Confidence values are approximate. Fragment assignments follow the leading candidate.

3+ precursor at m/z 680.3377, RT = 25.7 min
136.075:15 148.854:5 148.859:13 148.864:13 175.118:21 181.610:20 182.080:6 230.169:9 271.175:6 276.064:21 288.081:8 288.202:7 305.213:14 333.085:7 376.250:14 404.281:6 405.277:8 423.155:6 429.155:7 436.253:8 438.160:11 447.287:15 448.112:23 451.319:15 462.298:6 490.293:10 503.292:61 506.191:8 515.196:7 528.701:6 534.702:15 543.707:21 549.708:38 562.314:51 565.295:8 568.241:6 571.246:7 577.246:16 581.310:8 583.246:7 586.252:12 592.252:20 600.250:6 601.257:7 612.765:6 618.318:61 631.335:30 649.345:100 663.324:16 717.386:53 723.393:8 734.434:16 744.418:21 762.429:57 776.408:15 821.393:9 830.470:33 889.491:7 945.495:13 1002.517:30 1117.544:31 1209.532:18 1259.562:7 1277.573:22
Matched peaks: y1 = 175.118; y2-NH3 = 271.175; int. C[+57.0215]D = 276.064; int. DGD = 288.081; y2 = 288.202; cleaved tag = 305.213; int. C[+57.0215]DG = 333.085; b1 = 376.250; b2 = 447.287; int. C[+57.0215]DGD = 448.112; y4 = 503.292; b3 = 562.314; y5 = 618.318; b4-H2O = 631.335; b4 = 649.345; y6 = 717.386; a5 = 734.434; b5-H2O = 744.418; b5 = 762.429; y7 = 830.470; y8 = 945.495; y9 = 1002.517; y10 = 1117.544; b9 = 1209.532; y11-H2O = 1259.562; y11 = 1277.573
Putative peptide: [+304.2071]-AADSIC[+57.0215]DGDLVDSQIR - 99%
Modified residues: a TMTpro tag on the N-terminus and carbamidomethylation on C6
Elemental formula: C77[13C]7H140N22[15N]2O32S
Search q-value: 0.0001
Protein match: Replication factor C subunit 1 (RFC1, P35251)
Residues: 911-926
Protein's organism: Homo sapiens
Neutral mass: 2037.991 Da

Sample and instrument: The sample under study is from Homo sapiens. Conditions of this sample: material: Merkel cell carcinoma cells. Proteolysis was carried out with trypsin. Instrument: Orbitrap Eclipse (fragmentation by HCD).